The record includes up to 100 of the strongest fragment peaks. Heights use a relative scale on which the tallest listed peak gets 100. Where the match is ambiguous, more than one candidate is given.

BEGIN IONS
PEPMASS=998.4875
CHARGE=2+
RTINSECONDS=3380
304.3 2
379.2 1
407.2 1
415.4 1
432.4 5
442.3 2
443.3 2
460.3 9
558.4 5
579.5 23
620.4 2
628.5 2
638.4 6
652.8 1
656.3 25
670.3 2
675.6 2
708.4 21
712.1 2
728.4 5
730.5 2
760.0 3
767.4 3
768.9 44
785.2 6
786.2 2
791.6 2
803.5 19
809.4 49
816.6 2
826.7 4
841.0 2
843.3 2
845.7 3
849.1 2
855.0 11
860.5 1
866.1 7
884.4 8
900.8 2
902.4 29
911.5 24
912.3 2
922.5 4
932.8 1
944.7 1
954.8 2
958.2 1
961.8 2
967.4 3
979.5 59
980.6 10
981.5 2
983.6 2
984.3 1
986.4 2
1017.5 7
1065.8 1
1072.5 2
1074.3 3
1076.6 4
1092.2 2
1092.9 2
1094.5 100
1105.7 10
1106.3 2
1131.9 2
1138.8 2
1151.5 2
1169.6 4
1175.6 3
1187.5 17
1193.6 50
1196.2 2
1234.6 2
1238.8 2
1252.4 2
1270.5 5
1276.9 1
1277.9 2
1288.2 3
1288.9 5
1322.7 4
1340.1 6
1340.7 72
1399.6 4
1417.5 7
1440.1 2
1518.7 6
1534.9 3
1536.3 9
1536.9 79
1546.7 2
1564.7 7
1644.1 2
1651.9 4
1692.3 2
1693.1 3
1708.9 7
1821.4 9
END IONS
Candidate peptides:
1. SSLGDPVFVDGLTEFQER (99%)
Modified residues: none; Chemical formula: C88H134N22O31; Mass error: +1.0 ppm; Measured neutral mass: 1994.960 Da; Order not fixed by the main ion series: P6-V7, Q16-R18
Fragment matches: 442.3: b5-18, 460.3: b5, 579.5: y4, 638.4: b7-18, 656.3: b7, 708.4: y5, 768.9: y13^2, 803.5: b8, 809.4: y6, 826.7: y14^2, 855.0: y15^2, 884.4: b9-18, 902.4: b9, 911.5: y16^2, 922.5: y7, 979.5: y8, 980.6: y8 13C, 1017.5: b10, 1076.6: y9-18, 1094.5: y9, 1169.6: b12-18, 1175.6: y10-18, 1187.5: b12, 1193.6: y10, 1270.5: b13-18, 1322.7: y11-18, 1340.7: y11, 1399.6: b14-18, 1417.5: b14, 1518.7: y13-18, 1536.9: y13, 1546.7: b15-18, 1564.7: b15, 1651.9: y14, 1708.9: y15

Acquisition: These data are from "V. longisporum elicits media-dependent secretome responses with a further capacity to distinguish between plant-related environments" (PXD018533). Species: Verticillium longisporum. Experimental condition: strain: Vl43; material: culture supernatant (exoproteome); medium: simulated xylem medium; time: 4 days in test medium after 4 days pre-culture. The proteins underwent trypsin digestion. The fragmentation method was CID, and the measurements were made on LTQ Orbitrap Velos. Fragment m/z values are accurate only to about 0.5.